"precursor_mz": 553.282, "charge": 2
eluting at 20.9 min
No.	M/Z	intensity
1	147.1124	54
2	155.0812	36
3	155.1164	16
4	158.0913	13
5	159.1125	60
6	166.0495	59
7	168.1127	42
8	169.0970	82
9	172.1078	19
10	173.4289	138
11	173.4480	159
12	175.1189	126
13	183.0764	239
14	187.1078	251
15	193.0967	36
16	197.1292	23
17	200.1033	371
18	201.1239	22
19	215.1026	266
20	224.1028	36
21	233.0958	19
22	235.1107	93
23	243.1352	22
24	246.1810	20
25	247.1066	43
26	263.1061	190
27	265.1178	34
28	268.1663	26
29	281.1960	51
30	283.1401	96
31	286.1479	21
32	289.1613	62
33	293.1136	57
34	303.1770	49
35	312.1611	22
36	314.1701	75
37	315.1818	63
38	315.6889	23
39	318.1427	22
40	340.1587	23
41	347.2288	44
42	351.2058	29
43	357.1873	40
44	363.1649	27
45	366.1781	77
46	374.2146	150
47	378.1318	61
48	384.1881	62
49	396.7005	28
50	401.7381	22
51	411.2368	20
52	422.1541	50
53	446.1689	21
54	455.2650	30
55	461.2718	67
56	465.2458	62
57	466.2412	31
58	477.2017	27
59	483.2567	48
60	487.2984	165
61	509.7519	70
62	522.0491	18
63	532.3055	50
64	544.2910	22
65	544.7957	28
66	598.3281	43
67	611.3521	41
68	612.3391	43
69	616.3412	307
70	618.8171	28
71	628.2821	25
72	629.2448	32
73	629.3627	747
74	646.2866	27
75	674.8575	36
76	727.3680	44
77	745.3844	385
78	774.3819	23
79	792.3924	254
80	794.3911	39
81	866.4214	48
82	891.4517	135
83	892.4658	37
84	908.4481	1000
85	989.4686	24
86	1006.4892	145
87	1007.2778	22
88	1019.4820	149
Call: VDVM(diox)PANTVK
Probability correct: 0.90
PTMs: dioxidation on M4; Elemental formula: C46H80N12O17S; Calculated monoisotopic mass: 1104.5485 Da; Backbone bonds with an ion: 9 of 9; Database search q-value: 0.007; Protein: Pyruvate:ferredoxin oxidoreductase (pfo, Q183B6); Position in protein: 791-800; Taxon: Clostridioides difficile
Peak annotations:
147.11  y1
246.18  y2
347.23  y3
461.27  y4
532.31  y5
629.36  y6
315.18  y6^2
792.39  y7
396.70  y7^2
891.45  y8
1006.49  y9
215.10  b2
314.17  b3
477.20  b4
611.35  y6-18
612.34  y6-17
774.38  y7-18
989.47  y9-17
187.11  a2
283.14  internal PAN
378.13  internal DVM(diox)
384.19  internal PANT
446.17  internal M(diox)PAN
483.26  internal PANTV

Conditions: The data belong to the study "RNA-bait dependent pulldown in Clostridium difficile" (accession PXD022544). Taxonomy: Clostridioides difficile 630. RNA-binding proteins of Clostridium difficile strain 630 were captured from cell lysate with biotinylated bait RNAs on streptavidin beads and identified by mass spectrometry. The sample: strain: 630; material: cell lysate; extract: RNA-bait pull-down eluate (streptavidin beads). Proteins were cut into peptides with trypsin. Measured on Orbitrap Fusion (HCD).